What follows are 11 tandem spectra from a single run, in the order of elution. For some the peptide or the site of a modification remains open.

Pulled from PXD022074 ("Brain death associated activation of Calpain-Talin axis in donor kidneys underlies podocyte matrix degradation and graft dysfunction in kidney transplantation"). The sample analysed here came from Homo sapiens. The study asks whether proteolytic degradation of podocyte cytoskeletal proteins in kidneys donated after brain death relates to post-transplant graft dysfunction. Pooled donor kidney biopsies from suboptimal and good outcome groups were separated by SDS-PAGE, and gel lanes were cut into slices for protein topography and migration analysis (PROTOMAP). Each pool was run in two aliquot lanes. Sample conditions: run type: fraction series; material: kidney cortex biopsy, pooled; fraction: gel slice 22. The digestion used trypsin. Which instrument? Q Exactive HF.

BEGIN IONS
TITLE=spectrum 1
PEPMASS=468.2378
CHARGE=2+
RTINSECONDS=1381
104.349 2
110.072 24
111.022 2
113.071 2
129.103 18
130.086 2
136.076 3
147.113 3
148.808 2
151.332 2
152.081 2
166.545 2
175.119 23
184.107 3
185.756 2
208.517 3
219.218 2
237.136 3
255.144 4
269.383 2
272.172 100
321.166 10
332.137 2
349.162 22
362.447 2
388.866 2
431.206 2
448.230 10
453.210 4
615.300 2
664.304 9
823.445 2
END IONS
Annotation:
175.119,y1
272.172,y2
349.162,b3
448.230,b4
664.304,b6
255.144,y2-17
332.137,b3-17
431.206,b4-17
113.071,a1
184.107,a2
321.166,a3
237.136,int(HV)
453.210,int(HVTD)
110.072,Imm-H
Peptide call: (+26.02)-NAHVTDPR (0.80)

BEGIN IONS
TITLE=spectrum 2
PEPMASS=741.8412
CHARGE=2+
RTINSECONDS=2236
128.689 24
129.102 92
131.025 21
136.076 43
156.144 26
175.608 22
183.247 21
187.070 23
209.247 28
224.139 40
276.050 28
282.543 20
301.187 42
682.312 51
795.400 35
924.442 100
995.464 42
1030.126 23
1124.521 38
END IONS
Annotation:
682.312,y6
795.400,y7
924.442,y8
995.464,y9
1124.521,y10
187.070,b2
Peptide call: EGATEAEISMTSTR (0.90)
Mods: none
Elemental formula: C58H99N17O26S
Calculated mass: 1481.6668 Da
Intensity explained: 40%
Cleavage: one end was not made by the enzyme
Order not fixed by the main ion series: E1-G2, A3-T4, S9-R14

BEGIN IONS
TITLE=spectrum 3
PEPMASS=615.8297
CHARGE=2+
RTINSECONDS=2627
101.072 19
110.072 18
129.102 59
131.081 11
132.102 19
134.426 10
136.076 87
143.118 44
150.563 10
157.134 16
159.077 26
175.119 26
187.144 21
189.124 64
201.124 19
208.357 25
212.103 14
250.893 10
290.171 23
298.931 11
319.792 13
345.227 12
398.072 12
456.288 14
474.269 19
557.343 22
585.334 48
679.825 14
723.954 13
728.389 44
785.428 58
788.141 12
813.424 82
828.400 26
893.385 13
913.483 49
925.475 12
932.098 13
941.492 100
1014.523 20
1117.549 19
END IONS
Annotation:
132.102,y1
189.124,y2
290.171,y3
1117.549,y10
201.124,b2
456.288,b4
585.334,b5
813.424,b7
941.492,b8
557.343,a5
785.428,a7
101.072,Imm-Q
Peptide call: ISVREPMQTGI (0.99)
Mods: none
Elemental formula: C52H91N15O17S
Calculated mass: 1229.6438 Da
Intensity explained: 42%
Cleavage: one end was not made by the enzyme
Order not fixed by the main ion series: V3-R4, P6-M7

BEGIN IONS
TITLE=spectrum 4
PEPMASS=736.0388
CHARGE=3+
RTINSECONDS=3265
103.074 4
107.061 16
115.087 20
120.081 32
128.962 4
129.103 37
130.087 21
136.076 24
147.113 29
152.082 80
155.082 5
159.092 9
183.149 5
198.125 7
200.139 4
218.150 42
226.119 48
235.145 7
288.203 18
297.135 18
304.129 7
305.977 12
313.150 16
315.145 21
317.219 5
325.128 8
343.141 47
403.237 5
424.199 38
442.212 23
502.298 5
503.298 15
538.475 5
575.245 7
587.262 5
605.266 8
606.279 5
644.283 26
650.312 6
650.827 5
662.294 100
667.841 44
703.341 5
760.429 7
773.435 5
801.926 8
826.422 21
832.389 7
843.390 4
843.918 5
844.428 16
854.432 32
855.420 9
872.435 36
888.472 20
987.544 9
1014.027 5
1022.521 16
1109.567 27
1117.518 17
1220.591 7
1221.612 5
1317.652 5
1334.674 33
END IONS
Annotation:
147.113,y1
218.150,y2
317.219,y3
503.298,y4
760.429,y6
1022.521,y8
1109.567,y9
1334.674,y11
667.841,y11^2
1014.027,y17^2
343.141,b2
442.212,b3
605.266,b4
662.294,b5
872.435,b7
129.103,y1-18
130.087,y1-17
200.139,y2-18
1220.591,y10-17
1317.652,y11-17
325.128,b2-18
424.199,b3-18
587.262,b4-18
644.283,b5-18
854.432,b7-18
843.390,b14-18^2
152.082,a1
315.145,a2
155.082,int(GP)
198.125,int(PQ-28)
226.119,int(PQ)
313.150,int(PQS)
575.245,int(PQSFD)
703.341,int(PQSFDK)
120.081,Imm-F
136.076,Imm-Y
159.092,Imm-W
Peptide call: (+42.01)-HYVYGPLPQSFDKEWVAK (0.85)
Mods: acetylation on the N-terminus
Elemental formula: C106H148N24O28
Calculated mass: 2205.0895 Da
Intensity explained: 77%
Order not fixed by the main ion series: P6-L7, P8-Q9, F11-D12, K13-E14

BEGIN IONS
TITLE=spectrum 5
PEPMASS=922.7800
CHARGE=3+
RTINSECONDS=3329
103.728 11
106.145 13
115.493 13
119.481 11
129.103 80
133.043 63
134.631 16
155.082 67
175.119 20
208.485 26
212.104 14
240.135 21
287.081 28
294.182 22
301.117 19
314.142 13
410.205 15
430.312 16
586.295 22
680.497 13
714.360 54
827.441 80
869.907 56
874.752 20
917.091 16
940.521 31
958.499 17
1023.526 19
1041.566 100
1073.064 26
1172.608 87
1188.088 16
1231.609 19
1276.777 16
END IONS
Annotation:
175.119,y1
586.295,y4
714.360,y5
827.441,y6
940.521,y7
1041.566,y8
1172.608,y9
958.499,y15^2
287.081,b3-18
133.043,Imm-C(cam)
Peptide call: GSC(+57.02)STEVEKETQEKMTILQTYFR isolated at M+1 (0.75) or GSC(+57.02)STEVEKETQ(+0.98)EKMTILQTYFR (0.10)
The extra dalton could be deamidation or an isotope peak.

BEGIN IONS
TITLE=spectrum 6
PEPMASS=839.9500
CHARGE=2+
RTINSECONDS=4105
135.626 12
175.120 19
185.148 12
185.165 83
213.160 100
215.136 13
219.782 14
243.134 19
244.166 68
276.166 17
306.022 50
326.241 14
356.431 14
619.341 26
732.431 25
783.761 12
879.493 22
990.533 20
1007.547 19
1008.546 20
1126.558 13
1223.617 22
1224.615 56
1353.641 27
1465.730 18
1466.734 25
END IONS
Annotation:
175.120,y1
276.166,y2
619.341,y5
732.431,y6
879.493,y7
1008.546,y8
1224.615,y10
1353.641,y11
1466.734,y12
213.160,b2
326.241,b3
990.533,y8-18
185.165,a2
243.134,int(LE)
Peptide call: VLLESEQ(+0.98)FLTELTR (0.85)
Mods: deamidation on Q7
Elemental formula: C75H123N17O26
Calculated mass: 1677.8825 Da
Intensity explained: 64%
Order not fixed by the main ion series: V1-L2, S5-E6, T10-L12

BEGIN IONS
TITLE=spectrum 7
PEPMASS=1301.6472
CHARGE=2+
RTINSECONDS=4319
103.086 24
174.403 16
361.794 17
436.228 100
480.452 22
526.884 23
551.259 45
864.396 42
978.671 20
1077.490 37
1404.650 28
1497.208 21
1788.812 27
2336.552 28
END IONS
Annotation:
436.228,y4
551.259,y5
864.396,y8
1077.490,y10
1404.650,y13
Peptide call: GDLEQLTSLLQNNVNVNAQN(+0.98)GFGR (0.60)

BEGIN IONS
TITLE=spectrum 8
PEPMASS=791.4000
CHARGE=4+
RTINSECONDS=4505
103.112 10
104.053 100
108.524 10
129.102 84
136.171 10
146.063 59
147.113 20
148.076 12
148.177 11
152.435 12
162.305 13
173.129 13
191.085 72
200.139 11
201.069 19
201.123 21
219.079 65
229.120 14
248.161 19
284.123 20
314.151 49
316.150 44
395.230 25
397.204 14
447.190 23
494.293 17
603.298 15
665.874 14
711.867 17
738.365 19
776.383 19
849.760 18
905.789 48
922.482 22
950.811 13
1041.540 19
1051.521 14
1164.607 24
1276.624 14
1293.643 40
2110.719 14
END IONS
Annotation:
147.113,y1
248.161,y2
395.230,y3
494.293,y4
738.365,y6
922.482,y8
1051.521,y9
1164.607,y10
1293.643,y11
849.760,y23^3
905.789,y25^3
219.079,b2
447.190,b4
129.102,y1-18
1276.624,y11-17
201.069,b2-18
314.151,b3-18
191.085,a2
173.129,int(SL-28)
200.139,int(AK)
201.123,int(SL)
284.123,int(DPA)
316.150,int(SLD)
397.204,int(LDPA)
104.053,Imm-M
Peptide call: MSLDPADLTHDTTGLTAKELEALDEVFTK isolated at M+1 (0.90)
Mods: none
Elemental formula: C137H221N33O50S
Calculated mass: 3160.5486 Da
Intensity explained: 76%
Order not fixed by the main ion series: M1-S2, L3-D4, P5-A6, D7-K18, A22-L23, D24-E25

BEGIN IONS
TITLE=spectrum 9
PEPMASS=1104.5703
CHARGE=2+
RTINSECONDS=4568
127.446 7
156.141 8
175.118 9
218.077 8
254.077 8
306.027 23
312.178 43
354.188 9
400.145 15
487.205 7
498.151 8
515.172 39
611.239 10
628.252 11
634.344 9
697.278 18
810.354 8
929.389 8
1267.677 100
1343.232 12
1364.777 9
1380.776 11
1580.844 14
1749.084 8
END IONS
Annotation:
175.118,y1
312.178,y2
1267.677,y11
634.344,y11^2
1380.776,y12
400.145,b3
515.172,b4
628.252,b5
254.077,b2-17
498.151,b4-17
611.239,b5-17
697.278,b6-18
810.354,b7-18
Peptide call: (+42.01)-NNEDISIIPPLFTVSVDHR (0.35)

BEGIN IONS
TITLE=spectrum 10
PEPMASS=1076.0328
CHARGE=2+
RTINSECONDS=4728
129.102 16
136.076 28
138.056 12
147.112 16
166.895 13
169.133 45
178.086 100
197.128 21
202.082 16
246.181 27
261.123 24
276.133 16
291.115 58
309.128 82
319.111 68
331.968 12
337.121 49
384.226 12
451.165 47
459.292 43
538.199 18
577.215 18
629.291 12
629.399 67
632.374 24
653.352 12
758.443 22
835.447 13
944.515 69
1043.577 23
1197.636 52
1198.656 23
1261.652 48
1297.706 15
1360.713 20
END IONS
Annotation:
147.112,y1
246.181,y2
459.292,y4
629.399,y6
758.443,y7
944.515,y8
1043.577,y9
1261.652,y11
1360.713,y12
337.121,b2
451.165,b3
538.199,b4
129.102,y1-18
319.111,b2-18
577.215,b5-18
178.086,a1
309.128,a2
169.133,int(PV-28)
197.128,int(PV)
202.082,int(NS)
384.226,int(GLNV)
136.076,Imm-Y
Peptide call: (+42.01)-YMNSGPVVAM(+15.99)VWEGLNVVK (0.85)
Mods: acetylation on the N-terminus and oxidation on M10
Elemental formula: C97H151N23O28S2
Calculated mass: 2150.0540 Da
Intensity explained: 75%
Order not fixed by the main ion series: Y1-M2, G5-V7, A9-M10, G14-L15, N16-V17

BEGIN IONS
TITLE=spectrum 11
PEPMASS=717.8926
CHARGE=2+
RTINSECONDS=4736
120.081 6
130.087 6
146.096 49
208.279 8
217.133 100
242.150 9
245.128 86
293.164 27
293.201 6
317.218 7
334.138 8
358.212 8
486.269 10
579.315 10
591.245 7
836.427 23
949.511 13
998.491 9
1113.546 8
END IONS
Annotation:
317.218,y3
579.315,y5
836.427,y7
949.511,y8
245.128,b2
358.212,b3
486.269,b4
130.087,y1-17
217.133,a2
242.150,int(IQ)
334.138,int(AFD)
120.081,Imm-F
Peptide call: (+26.02)-AFIQLWAFDAVK (0.85)
Mods: an acetaldehyde adduct on the N-terminus
Calculated mass: 1433.7707 Da
Intensity explained: 71%
Order not fixed by the main ion series: A1-F2, W6-A7, F8-D9, A10-K12